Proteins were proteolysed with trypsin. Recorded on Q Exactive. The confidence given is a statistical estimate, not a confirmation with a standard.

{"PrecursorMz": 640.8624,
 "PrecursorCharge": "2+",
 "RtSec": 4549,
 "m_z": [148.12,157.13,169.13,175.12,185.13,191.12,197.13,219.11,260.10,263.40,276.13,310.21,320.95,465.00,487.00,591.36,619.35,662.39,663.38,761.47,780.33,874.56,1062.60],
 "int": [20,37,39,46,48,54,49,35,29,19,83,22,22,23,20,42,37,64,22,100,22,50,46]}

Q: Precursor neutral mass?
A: In daltons, 1279.710, from (m/z − 1.00728) × 2.

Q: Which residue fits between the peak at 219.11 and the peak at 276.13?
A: The spacing of 57.02 matches glycine (G), whose residue mass is 57.02.

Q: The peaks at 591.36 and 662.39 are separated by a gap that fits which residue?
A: Spacing 71.03 -> alanine (A), residue mass 71.04.

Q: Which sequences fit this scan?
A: FAGMLVAGVFLR
Chance of being right: 99%

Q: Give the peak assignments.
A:
y1	175.12
y5	591.36
y6	662.39
y7	761.47
y8	874.56
y10	1062.60
b2	219.11
b3	276.13
a2	191.12
int(AGM)	260.10

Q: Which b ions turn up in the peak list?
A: b2 and b3.